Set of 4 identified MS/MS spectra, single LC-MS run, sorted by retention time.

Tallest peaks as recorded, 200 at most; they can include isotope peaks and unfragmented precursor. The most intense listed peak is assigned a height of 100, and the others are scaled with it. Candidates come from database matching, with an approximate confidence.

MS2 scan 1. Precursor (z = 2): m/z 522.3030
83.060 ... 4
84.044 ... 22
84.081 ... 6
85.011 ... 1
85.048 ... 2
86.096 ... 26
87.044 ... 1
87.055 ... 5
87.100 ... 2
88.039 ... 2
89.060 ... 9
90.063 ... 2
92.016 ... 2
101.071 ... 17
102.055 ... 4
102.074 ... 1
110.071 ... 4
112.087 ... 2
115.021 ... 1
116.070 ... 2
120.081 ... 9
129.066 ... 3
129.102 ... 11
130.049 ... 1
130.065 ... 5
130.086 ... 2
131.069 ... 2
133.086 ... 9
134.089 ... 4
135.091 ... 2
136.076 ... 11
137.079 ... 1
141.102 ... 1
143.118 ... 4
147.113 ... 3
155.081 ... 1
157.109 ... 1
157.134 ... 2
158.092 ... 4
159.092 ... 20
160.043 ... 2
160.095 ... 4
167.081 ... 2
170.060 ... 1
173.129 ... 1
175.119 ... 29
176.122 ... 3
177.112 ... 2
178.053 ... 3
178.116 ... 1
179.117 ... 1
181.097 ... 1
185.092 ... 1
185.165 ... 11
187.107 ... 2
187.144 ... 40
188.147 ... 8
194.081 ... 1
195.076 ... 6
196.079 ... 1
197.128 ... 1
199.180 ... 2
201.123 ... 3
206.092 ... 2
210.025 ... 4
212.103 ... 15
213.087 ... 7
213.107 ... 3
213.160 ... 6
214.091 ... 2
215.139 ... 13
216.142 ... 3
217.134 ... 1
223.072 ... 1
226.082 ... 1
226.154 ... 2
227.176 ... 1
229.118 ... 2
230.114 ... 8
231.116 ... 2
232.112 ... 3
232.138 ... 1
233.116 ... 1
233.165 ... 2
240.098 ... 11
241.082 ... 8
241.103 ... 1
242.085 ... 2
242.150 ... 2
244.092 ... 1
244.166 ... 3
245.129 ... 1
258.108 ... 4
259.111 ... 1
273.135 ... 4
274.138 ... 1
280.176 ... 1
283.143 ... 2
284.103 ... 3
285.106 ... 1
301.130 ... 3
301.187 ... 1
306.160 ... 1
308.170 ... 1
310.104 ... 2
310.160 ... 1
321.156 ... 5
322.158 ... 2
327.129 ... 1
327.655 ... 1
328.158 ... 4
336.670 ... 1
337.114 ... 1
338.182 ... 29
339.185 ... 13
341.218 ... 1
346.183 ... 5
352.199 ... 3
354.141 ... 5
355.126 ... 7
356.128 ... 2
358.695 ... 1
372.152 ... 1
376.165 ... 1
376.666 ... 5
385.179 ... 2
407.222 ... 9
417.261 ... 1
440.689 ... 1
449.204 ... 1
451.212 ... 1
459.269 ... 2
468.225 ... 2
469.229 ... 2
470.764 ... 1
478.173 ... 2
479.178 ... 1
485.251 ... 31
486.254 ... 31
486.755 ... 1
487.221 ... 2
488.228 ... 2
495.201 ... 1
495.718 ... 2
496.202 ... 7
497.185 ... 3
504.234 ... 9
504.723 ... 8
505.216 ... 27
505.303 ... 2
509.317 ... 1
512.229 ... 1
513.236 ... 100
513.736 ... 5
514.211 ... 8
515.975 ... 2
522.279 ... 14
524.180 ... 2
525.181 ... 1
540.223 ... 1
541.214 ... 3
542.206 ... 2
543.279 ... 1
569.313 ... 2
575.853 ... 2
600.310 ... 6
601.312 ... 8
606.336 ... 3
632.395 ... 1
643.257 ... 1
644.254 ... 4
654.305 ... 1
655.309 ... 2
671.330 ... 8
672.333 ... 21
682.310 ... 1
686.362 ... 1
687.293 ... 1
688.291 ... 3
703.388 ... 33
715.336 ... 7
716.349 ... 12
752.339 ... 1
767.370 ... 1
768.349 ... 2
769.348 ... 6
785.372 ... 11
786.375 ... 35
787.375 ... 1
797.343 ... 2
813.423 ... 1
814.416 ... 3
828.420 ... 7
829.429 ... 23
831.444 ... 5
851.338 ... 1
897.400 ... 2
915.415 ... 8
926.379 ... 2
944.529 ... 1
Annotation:
| m/z | ion |
|---|---|
| 175.119 | y1 |
| 346.183 | y3 |
| 459.269 | y4 |
| 606.336 | y5 |
| 703.388 | y6 |
| 352.199 | y6^2+ |
| 831.444 | y7 |
| 944.529 | y8 |
| 213.160 | b2 |
| 341.218 | b3 |
| 157.109 | y1-H2O |
| 158.092 | y1-NH3 |
| 686.362 | y6-NH3 |
| 814.416 | y7-NH3 |
| 185.165 | a2 |
| 84.044 | immonium Q-NH3 |
| 86.096 | immonium L/I |
| 87.055 | immonium N |
| 101.071 | immonium Q |
| 112.087 | immonium R-NH3 |
| 120.081 | immonium F |
| 85.048 | immonium Q-NH3 13C |
| 87.100 | immonium L/I 13C |
| 102.074 | immonium Q 13C |
| 176.122 | y1 13C |
Assignment: VLQPFLGNR
Confidence: secure, 99%
PTMs: none; Error: -0.9 ppm; Order not fixed by the main ion series: G7-N8

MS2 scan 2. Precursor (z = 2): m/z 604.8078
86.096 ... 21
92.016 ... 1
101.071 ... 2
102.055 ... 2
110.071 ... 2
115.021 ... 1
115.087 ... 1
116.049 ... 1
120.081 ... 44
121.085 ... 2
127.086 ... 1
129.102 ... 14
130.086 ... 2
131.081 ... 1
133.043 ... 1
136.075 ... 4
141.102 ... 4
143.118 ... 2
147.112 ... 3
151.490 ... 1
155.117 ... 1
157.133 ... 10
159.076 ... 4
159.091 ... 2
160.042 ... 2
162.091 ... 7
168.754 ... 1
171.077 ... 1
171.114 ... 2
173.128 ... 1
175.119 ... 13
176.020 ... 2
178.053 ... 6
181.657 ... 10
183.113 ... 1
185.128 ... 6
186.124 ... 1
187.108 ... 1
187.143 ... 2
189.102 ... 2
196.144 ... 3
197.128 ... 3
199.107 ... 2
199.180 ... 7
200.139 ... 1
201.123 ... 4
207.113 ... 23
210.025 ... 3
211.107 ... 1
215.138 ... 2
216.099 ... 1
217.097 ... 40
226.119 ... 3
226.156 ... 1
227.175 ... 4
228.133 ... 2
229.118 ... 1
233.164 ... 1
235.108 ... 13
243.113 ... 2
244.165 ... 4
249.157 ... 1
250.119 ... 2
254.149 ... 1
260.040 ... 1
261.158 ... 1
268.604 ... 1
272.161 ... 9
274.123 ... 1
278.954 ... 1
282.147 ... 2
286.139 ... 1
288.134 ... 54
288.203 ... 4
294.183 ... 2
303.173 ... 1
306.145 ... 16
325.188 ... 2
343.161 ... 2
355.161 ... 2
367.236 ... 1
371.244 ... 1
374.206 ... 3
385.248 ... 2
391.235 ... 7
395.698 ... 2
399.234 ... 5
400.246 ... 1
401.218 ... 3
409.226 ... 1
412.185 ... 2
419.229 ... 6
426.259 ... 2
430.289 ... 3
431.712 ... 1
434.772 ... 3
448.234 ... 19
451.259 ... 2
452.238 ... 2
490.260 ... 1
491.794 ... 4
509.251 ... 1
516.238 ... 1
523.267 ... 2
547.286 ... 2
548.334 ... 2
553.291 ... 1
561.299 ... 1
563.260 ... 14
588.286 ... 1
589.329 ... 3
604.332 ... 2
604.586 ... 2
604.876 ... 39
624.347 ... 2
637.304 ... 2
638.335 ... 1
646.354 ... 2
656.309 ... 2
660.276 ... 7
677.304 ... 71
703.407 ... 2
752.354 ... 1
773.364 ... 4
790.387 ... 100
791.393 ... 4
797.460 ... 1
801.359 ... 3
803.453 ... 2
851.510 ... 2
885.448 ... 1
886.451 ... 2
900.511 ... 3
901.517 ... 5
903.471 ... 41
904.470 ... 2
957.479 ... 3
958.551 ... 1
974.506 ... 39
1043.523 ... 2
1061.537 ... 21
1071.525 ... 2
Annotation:
| m/z | ion |
|---|---|
| 175.119 | y1 |
| 288.203 | y2 |
| 448.234 | y3 |
| 563.260 | y4 |
| 677.304 | y5 |
| 790.387 | y6 |
| 395.698 | y6^2+ |
| 903.471 | y7 |
| 452.238 | y7^2+ |
| 974.506 | y8 |
| 1061.537 | y9 |
| 235.108 | b2 |
| 306.145 | b3 |
| 419.229 | b4 |
| 646.354 | b6 |
| 660.276 | y5-NH3 |
| 773.364 | y6-NH3 |
| 886.451 | y7-NH3 |
| 957.479 | y8-NH3 |
| 1043.523 | y9-H2O |
| 217.097 | b2-H2O |
| 288.134 | b3-H2O |
| 401.218 | b4-H2O |
| 207.113 | a2 |
| 391.235 | a4 |
| 131.081 | int(SA-CO) |
| 157.133 | int(AL-CO) |
| 159.076 | int(SA) |
| 185.128 | int(AL) |
| 199.180 | int(LL-CO) |
| 200.139 | int(LN-CO) |
| 227.175 | int(LL) |
| 228.133 | int(LN) |
| 254.149 | int(SAL-H2O) |
| 272.161 | int(SAL) |
| 274.123 | int(C(cam)I) |
| 343.161 | int(LND) |
| 86.096 | immonium L/I |
| 120.081 | immonium F |
| 133.043 | immonium C(cam) |
| 121.085 | immonium F 13C |
| 791.393 | y6 13C |
| 904.470 | y7 13C |
Assignment: FSALLNDC(cam)IR
Confidence: secure, 99%
PTMs: carbamidomethylation on C8; Error: -0.7 ppm; Order not fixed by the main ion series: none

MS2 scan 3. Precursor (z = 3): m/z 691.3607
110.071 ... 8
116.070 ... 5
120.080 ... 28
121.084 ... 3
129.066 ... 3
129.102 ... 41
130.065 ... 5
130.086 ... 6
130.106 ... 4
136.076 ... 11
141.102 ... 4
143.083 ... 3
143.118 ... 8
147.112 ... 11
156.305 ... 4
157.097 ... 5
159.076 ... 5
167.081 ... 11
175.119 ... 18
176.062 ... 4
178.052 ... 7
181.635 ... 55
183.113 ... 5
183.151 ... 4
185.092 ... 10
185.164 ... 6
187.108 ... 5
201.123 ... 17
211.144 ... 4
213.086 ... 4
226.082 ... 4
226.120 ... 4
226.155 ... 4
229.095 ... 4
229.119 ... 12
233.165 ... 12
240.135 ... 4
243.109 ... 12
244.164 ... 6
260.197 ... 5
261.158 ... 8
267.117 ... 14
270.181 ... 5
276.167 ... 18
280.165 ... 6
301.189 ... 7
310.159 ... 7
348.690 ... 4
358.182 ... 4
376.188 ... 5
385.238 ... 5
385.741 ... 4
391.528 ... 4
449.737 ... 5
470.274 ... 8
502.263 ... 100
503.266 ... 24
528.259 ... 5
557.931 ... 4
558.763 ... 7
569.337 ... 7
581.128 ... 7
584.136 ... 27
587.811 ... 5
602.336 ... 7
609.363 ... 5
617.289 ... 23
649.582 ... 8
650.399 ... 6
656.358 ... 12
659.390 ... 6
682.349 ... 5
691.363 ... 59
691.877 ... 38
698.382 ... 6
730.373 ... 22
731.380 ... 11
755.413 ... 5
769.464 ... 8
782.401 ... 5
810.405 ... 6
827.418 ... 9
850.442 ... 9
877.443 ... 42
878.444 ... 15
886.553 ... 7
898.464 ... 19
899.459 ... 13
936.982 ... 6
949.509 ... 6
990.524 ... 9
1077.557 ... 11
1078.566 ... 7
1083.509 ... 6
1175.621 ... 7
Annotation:
| m/z | ion |
|---|---|
| 175.119 | y1 |
| 276.167 | y2 |
| 502.263 | y4 |
| 617.289 | y5 |
| 730.373 | y6 |
| 877.443 | y7 |
| 990.524 | y8 |
| 1077.557 | y9 |
| 587.811 | y10^2+ |
| 243.109 | b2 |
| 470.274 | b4 |
| 569.337 | b5 |
| 698.382 | b6 |
| 827.418 | b7 |
| 898.464 | b8 |
| 449.737 | b8^2+ |
| 226.082 | b2-NH3 |
| 810.405 | b7-NH3 |
| 691.363 | parent^3+ |
| 376.188 | int(FLD) |
| 120.080 | immonium F |
| 121.084 | immonium F 13C |
| 503.266 | y4 13C |
| 731.380 | y6 13C |
| 878.444 | y7 13C |
| 1078.566 | y9 13C |
Assignment: NQKVVEEAPSIFLDPETR
Confidence: secure, 99%
PTMs: none; Error: +0.8 ppm; Order not fixed by the main ion series: N1-Q2, K3-V4, P15-E16

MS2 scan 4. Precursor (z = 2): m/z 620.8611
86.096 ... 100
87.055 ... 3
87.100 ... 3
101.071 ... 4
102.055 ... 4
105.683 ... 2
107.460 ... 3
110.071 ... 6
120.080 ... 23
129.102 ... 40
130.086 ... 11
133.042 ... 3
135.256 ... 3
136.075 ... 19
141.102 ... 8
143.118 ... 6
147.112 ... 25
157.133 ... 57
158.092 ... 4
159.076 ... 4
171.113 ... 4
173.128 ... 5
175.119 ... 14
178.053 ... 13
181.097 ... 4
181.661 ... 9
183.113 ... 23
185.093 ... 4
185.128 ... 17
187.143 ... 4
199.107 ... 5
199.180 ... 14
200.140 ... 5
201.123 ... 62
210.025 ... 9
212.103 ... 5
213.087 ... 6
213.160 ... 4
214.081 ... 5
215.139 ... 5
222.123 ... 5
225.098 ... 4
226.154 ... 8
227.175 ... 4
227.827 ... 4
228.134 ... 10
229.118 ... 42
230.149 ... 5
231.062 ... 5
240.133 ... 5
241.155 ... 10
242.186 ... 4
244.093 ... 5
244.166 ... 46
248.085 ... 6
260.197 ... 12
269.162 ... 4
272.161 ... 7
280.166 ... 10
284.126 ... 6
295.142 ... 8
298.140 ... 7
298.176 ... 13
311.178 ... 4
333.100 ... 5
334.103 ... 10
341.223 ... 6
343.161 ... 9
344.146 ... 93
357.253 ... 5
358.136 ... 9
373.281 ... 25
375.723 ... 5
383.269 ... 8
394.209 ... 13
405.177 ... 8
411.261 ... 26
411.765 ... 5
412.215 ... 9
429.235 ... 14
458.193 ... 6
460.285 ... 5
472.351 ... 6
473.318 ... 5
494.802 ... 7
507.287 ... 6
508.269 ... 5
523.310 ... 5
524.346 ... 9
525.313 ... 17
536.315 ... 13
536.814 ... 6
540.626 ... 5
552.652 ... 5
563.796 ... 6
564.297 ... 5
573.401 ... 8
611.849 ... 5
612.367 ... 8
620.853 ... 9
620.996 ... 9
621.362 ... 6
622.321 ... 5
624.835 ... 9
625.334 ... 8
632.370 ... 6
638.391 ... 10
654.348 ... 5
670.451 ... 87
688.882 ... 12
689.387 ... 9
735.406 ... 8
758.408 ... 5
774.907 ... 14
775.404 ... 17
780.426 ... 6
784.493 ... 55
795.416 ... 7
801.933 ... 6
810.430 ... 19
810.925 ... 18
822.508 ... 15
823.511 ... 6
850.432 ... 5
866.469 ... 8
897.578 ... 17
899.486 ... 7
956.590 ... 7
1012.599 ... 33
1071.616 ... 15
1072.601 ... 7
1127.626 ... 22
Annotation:
| m/z | ion |
|---|---|
| 147.112 | y1 |
| 260.197 | y2 |
| 373.281 | y3 |
| 472.351 | y4 |
| 573.401 | y5 |
| 670.451 | y6 |
| 784.493 | y7 |
| 897.578 | y8 |
| 1012.599 | y9 |
| 1127.626 | y10 |
| 229.118 | b2 |
| 344.146 | b3 |
| 129.102 | y1-H2O |
| 130.086 | y1-NH3 |
| 242.186 | y2-H2O |
| 850.432 | b8-H2O |
| 201.123 | a2 |
| 171.113 | int(PT-CO) |
| 181.097 | int(PT-H2O) |
| 199.107 | int(PT) |
| 199.180 | int(LI-CO) |
| 200.140 | int(IN-CO) |
| 212.103 | int(NP) |
| 213.160 | int(VL) |
| 227.175 | int(LI) |
| 228.134 | int(IN) |
| 231.062 | int(DD) |
| 280.166 | int(PTV-H2O) |
| 298.176 | int(PTV) |
| 343.161 | int(DIN) |
| 411.261 | int(PTVL) |
| 524.346 | int(PTVLI) |
| 86.096 | immonium L/I |
| 87.055 | immonium N |
| 87.100 | immonium L/I 13C |
Assignment: LDDINPTVLIK
Confidence: secure, 99%
PTMs: none; Error: +0.2 ppm; Order not fixed by the main ion series: none

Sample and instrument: The sample derives from Mus musculus. Recorded for this sample: material: keratinocytes; genotype: Cre-inducible TurboID-MAP3K1 transgenic. For digestion, trypsin was used. Peptides were fragmented with HCD and the spectra were recorded on Orbitrap Eclipse.